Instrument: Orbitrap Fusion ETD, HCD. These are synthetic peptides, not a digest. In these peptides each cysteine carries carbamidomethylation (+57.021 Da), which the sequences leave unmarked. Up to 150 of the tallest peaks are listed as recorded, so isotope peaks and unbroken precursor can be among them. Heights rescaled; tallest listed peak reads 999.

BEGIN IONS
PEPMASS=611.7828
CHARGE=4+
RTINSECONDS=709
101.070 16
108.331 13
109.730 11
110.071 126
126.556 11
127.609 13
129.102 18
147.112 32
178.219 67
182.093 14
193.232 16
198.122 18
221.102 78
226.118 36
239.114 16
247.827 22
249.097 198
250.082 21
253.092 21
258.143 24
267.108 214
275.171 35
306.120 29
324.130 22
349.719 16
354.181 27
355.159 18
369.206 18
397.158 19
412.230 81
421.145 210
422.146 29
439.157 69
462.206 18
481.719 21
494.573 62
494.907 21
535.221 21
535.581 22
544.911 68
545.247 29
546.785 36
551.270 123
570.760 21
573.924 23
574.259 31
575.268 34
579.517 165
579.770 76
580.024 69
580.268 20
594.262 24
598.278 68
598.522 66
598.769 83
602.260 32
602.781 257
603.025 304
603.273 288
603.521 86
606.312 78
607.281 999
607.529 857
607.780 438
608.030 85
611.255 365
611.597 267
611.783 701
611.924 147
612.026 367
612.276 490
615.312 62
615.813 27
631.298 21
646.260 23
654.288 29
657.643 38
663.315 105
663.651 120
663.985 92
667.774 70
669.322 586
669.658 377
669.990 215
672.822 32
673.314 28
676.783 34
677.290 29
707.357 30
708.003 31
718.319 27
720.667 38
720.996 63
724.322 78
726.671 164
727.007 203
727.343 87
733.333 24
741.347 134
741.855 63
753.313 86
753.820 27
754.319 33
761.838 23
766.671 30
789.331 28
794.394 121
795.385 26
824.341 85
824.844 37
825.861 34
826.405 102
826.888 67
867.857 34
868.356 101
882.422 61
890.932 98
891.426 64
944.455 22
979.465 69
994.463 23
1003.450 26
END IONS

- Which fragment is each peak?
  147.11 y1 +K, 275.17 y2 +Q, 412.23 y3 +H, 606.31 y5 +GH, 707.36 y6 +T, 354.18 y6++, 794.39 y7 +S, 979.47 y9 +GQ, 546.79 y10++ +L, 615.31 y11++ +H, 672.82 y12++ +D, 741.35 y13++ +H, 494.57 y13+++, 826.41 y15++ +GL, 551.27 y15+++, 890.93 y16++ +E, 669.32 y18+++ +PQ, 726.67 y20+++ +GD, 579.52 y21++++ +H, 267.11 b2 +EH, 324.13 b3 +G, 439.16 b4 +D, 397.16 b7++ +PQE, 676.78 b12++, 733.33 b13++ +L, 761.84 b14++ +G, 825.86 b15++ +Q, 766.67 b21+++, 129.10 y1-H2O, 258.14 y2-NH3, 481.72 y9-NH3++, 882.42 y16-NH3++, 994.46 y18-H2O++, 249.10 b2-H2O, 306.12 b3-H2O, 421.15 b4-H2O, 646.26 b6-H2O, 667.77 b12-H2O++, 724.32 b13-H2O++, 753.31 b14-NH3++, 239.11 a2, 607.28 precursor-H2O++++, 607.53 precursor-NH3++++, 611.78 precursor++++, 198.12 int(PQ-CO), 226.12 int(PQ), 253.09 int(HD), 355.16 int(PQE), 101.07 imm Q, 110.07 imm H, 422.15 b4-H2O isotope, 494.91 y13+++ isotope, 579.77 y21++++ isotope, 580.02 y21++++ 2nd isotope, 580.27 y21++++ 3rd isotope, 607.78 precursor-NH3++++ isotope, 608.03 precursor-NH3++++ 2nd isotope, 612.03 precursor++++ isotope, 612.28 precursor++++ 2nd isotope, 615.81 y11++ isotope, 669.66 y18+++ isotope, 669.99 y18+++ 2nd isotope, 673.31 y12++ isotope, 677.29 b12++ isotope, 727.01 y20+++ isotope, 727.34 y20+++ 2nd isotope, 741.86 y13++ isotope, 753.82 b14-NH3++ isotope, 754.32 b14-NH3++ 2nd isotope, 795.39 y7 isotope, 891.43 y16++ isotope

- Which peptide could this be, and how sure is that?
  EHGDPQEGLHDHLGQSTGHHQK
Confidence in the match: 0.99